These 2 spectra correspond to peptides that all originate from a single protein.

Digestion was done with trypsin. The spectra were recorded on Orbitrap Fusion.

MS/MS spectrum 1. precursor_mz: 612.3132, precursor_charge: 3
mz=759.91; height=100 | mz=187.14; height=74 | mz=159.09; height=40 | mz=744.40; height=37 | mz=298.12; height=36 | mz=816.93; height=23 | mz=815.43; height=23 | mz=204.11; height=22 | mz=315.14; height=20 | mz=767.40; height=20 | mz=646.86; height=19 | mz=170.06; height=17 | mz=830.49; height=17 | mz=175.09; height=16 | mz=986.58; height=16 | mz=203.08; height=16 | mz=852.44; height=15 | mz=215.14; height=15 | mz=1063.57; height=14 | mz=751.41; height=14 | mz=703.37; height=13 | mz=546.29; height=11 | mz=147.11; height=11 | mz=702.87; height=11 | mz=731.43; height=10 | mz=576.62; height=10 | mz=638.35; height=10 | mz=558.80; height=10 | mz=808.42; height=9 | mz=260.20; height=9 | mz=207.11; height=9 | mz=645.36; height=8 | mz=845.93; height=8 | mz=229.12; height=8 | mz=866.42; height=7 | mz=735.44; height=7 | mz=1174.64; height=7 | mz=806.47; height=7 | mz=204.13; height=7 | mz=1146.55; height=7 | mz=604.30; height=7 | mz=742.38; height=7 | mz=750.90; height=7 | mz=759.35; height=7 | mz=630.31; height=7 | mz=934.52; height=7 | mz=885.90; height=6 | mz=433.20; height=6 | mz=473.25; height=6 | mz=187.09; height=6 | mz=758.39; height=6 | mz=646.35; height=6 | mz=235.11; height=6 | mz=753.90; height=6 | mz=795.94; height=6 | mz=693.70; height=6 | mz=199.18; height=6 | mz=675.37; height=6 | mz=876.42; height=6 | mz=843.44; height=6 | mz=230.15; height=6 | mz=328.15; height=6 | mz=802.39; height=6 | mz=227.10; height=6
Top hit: MAVEETGMGVVEDKVIK
Posterior probability: 99%
Competing matches: none found
Marked peaks:
| m/z | ion |
|---|---|
| 816.93 | y15++ |
| 767.40 | y14++ |
| 830.49 | y7+ |
| 175.09 | a2+ |
| 986.58 | y9+ |
| 203.08 | b2+ |
| 852.44 | y16++ |
| 703.37 | y13++ 13C |
| 147.11 | y1+ |
| 702.87 | y13++ |
| 731.43 | y6+ |
| 638.35 | y12++ |
| 808.42 | y15-NH3++ |
| 260.20 | y2+ |
| 1174.64 | y11+ |
| 758.39 | y14-H2O++ |
| 843.44 | y16-H2O++ |

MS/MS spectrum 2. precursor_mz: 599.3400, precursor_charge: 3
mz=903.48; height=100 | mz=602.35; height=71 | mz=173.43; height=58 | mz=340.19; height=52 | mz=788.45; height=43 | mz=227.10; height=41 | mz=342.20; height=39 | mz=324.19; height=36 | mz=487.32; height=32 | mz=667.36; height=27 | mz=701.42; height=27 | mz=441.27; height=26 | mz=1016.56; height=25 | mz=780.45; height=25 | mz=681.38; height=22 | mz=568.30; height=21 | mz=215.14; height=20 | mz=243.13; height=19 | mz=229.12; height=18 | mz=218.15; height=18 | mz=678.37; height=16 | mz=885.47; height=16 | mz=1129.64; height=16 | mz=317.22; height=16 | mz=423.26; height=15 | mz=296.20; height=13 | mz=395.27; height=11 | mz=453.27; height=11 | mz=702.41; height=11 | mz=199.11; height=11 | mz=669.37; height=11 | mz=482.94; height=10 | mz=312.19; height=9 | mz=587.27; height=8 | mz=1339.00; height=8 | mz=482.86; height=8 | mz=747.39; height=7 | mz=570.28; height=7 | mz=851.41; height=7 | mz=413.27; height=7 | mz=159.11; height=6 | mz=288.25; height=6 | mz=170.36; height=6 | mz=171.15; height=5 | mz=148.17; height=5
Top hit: ELVVPEIIDSVDGLVAK
Posterior probability: 99%
Competing matches: none found
Marked peaks:
| m/z | ion |
|---|---|
| 903.48 | y9+ |
| 602.35 | y6+ |
| 340.19 | int(PEI) |
| 788.45 | y8+ |
| 227.10 | int(PE) |
| 342.20 | b3+ |
| 324.19 | b3-H2O+ |
| 487.32 | y5+ |
| 667.36 | b6+ |
| 701.42 | y7+ |
| 441.27 | b4+ |
| 1016.56 | y10+ |
| 780.45 | b7+ |
| 568.30 | int(PEIID) |
| 215.14 | a2+ |
| 243.13 | b2+ |
| 229.12 | int(ID) |
| 218.15 | y2+ |
| 678.37 | y13++ |
| 885.47 | y9-H2O+ |
| 1129.64 | y11+ |
| 317.22 | y3+ |
| 423.26 | b4-H2O+ |
| 296.20 | int(VVP) |
| 453.27 | int(PEII) |
| 199.11 | int(PE-CO) |
| 669.37 | y13-H2O++ |
| 413.27 | y4-NH3+ |
| 159.11 | y3++ |

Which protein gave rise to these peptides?
Aldehyde-alcohol dehydrogenase (CLOSTASPAR_00305, C0CTK7, [Clostridium] asparagiforme).

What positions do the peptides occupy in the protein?
ELVVPEIIDSVDGLVAK (11-27), MAVEETGMGVVEDKVIK (67-83).

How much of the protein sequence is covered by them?
They account for 34 of the protein's 875 residues (4%).